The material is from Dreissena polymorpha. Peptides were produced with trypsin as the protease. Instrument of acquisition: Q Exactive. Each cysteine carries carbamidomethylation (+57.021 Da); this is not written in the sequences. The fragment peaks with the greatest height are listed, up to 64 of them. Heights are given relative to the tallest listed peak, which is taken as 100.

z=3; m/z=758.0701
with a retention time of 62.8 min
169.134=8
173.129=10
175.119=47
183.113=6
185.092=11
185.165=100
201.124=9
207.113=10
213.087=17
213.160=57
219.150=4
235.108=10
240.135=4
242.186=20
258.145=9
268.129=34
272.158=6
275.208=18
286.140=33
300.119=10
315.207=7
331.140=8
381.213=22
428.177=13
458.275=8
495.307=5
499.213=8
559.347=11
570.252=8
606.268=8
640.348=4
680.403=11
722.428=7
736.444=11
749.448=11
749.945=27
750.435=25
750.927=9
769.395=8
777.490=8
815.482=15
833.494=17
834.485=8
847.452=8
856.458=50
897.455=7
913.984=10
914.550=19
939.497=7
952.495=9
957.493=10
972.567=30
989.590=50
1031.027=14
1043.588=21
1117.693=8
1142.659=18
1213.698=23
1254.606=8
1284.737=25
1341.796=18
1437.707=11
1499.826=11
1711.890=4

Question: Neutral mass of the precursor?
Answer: The value is 2271.188 Da, the product of (m/z − 1.00728) and 3.

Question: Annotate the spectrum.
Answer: {"y2 +KK": 275.208, "y6": 777.490, "y7 +H": 914.550, "y8 +E": 1043.588, "y9 +V": 1142.659, "y10 +A": 1213.698, "y11 +A": 1284.737, "y13 +SQ": 1499.826, "y15 +PD": 1711.890, "y15++": 856.458, "b2 +IV": 213.160, "y15-H2O++": 847.452, "b6-H2O": 640.348, "a2": 185.165, "int(PDS)": 300.119, "int(PDSQ)": 428.177, "int(PDSQA)": 499.213, "int(PDSQAA)": 570.252}

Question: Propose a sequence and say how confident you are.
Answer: {"IVFSNPDSQAAVEHFELLKK": "99%"}

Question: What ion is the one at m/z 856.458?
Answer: The peak at m/z 856.458 is assigned to y15++, which represents the last 15 residues (PDSQAAVEHFELLKK), charge 2+.

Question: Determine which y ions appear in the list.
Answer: y2, y6, y7, y8, y9, y10, y11, y13 and y15.